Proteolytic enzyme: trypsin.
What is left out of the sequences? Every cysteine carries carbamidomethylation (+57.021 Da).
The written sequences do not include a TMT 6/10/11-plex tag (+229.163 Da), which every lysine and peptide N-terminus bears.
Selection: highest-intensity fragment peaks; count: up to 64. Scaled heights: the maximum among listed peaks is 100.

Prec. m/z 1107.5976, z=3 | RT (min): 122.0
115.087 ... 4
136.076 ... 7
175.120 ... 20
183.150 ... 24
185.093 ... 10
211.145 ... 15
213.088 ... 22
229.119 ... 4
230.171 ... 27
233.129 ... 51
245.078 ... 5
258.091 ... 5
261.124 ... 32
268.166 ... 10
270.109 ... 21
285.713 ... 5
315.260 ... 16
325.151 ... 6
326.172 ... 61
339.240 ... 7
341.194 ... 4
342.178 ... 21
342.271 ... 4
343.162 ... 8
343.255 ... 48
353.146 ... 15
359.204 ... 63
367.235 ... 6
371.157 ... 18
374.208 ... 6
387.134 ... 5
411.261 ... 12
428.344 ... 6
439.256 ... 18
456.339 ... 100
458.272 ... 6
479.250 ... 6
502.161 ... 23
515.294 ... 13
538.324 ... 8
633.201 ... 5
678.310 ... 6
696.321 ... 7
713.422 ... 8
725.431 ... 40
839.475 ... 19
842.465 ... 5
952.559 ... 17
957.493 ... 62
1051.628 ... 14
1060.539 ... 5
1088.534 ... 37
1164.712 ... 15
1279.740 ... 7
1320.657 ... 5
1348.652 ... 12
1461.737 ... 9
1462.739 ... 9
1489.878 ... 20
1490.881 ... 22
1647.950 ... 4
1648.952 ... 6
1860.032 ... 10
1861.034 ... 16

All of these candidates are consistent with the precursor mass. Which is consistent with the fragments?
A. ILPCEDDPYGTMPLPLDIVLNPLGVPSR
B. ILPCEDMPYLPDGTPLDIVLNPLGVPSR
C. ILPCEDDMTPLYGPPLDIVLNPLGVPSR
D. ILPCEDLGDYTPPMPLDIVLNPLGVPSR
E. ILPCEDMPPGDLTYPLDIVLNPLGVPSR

Option B. Series b and y, matched ions: 16 for A, 21 for B, 16 for C, 16 for D and 17 for E.

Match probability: 90%
Annotation: 175.120 -> y1; 359.204 -> y3; 458.272 -> y4; 515.294 -> y5; 725.431 -> y7; 839.475 -> y8; 952.559 -> y9; 1051.628 -> y10; 1164.712 -> y11; 1279.740 -> y12; 1489.878 -> y14; 1647.950 -> y16; 1860.032 -> y18; 343.255 -> b1; 456.339 -> b2; 713.422 -> b4; 842.465 -> b5; 957.493 -> b6; 1088.534 -> b7; 1348.652 -> b9; 1461.737 -> b10; 341.194 -> y3-H2O; 342.178 -> y3-NH3; 315.260 -> a1; 428.344 -> a2; 1060.539 -> a7; 1320.657 -> a9; 183.150 -> int. LP-CO; 185.093 -> int. PS; 211.145 -> int. LP; 213.088 -> int. PD; 229.119 -> int. LD; 233.129 -> int. PY-CO; 245.078 -> int. ED; 258.091 -> int. PC; 261.124 -> int. PY; 268.166 -> int. PLG; 270.109 -> int. PDG; 326.172 -> int. LPD; 367.235 -> int. PLGV; 371.157 -> int. PDGT; 374.208 -> int. PYL; 387.134 -> int. PCE; 439.256 -> int. PLDI; 502.161 -> int. PCED; 538.324 -> int. PLDIV; 633.201 -> int. PCEDM; 136.076 -> imm(Y); 230.171 -> cleaved tag; 1462.739 -> b10+i; 1490.881 -> y14+i; 1648.952 -> y16+i; 1861.034 -> y18+i